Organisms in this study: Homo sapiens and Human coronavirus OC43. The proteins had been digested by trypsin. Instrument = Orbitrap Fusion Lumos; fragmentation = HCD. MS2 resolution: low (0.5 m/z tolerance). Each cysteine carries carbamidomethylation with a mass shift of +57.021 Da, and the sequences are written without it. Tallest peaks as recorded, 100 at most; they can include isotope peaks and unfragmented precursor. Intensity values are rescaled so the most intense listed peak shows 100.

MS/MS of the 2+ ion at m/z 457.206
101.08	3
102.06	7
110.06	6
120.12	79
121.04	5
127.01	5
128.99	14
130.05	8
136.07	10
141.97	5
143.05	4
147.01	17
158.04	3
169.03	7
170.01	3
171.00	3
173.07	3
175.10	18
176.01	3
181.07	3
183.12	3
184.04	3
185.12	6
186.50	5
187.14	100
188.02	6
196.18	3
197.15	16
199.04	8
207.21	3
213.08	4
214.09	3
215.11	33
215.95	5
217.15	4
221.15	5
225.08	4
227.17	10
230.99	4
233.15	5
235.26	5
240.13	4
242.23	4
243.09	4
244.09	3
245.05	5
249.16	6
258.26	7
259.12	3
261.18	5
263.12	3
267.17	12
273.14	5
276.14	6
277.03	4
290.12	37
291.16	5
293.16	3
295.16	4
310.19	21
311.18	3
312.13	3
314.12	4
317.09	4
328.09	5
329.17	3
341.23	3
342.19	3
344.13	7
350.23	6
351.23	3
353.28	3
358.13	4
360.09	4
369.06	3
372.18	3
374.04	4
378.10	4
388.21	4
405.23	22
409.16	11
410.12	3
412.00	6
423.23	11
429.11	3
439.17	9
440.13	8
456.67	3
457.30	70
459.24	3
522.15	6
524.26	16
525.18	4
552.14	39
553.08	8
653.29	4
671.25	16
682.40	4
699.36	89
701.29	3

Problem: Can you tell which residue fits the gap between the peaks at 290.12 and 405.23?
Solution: That is a gap of 115.11, so it matches aspartate (D) (residue mass 115.03).

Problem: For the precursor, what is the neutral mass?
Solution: The calculation (m/z − 1.00728) × 2 returns 912.397 Da.

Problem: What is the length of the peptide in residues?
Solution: Its length is 7 residues.

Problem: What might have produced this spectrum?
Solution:
#1 DVFFDDR | 95%

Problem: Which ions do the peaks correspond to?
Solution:
immonium F	120.12
y1	175.10
a2	187.14
b2-H2O	197.15
b2	215.11
y2-NH3	273.14
y2	290.12
b3-H2O	344.13
y3	405.23
y4	552.14
y4 iso1	553.08
y5	699.36

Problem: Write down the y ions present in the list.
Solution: y1, y2, y3, y4 and y5.

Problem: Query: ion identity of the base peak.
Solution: It is a2 at m/z 187.14: the first 2 residues (DV), charge 1+, minus CO.

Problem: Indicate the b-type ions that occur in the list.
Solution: b2.

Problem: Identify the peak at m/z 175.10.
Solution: The annotation at m/z 175.10 is y1, which stands for the last residue (R), charge 1+.